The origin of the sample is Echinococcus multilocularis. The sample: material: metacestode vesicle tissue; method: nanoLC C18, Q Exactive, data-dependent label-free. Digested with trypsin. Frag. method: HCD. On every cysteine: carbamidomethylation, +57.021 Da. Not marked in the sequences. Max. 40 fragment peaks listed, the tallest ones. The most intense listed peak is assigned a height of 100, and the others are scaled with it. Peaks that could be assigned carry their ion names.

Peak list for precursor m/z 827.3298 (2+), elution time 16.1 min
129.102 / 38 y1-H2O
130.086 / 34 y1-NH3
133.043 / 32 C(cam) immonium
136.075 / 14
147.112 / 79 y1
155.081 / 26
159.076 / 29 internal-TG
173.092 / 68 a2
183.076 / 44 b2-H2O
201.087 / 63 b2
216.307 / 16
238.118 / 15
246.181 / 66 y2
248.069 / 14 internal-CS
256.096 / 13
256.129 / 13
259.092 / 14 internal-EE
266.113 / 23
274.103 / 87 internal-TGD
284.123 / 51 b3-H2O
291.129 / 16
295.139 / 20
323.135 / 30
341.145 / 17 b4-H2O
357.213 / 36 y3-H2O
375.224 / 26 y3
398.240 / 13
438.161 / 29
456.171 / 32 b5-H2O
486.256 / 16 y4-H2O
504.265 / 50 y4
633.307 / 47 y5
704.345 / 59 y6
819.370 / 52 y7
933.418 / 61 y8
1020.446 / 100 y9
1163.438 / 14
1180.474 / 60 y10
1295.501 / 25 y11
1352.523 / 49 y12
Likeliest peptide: EATGDCSNDAEEEVK, 0.99
PTMs: only the fixed ones
Formula: C63H100N18O32S
Precursor mass error: -1.3 ppm
Matched intensity: 84%
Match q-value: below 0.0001
Source protein: serine--tRNA ligase (EmuJ_001197300, A0A068XUU2)
Position in protein: 255-269
Protein's organism: Echinococcus multilocularis
Order not shown by the fragments: E1-A2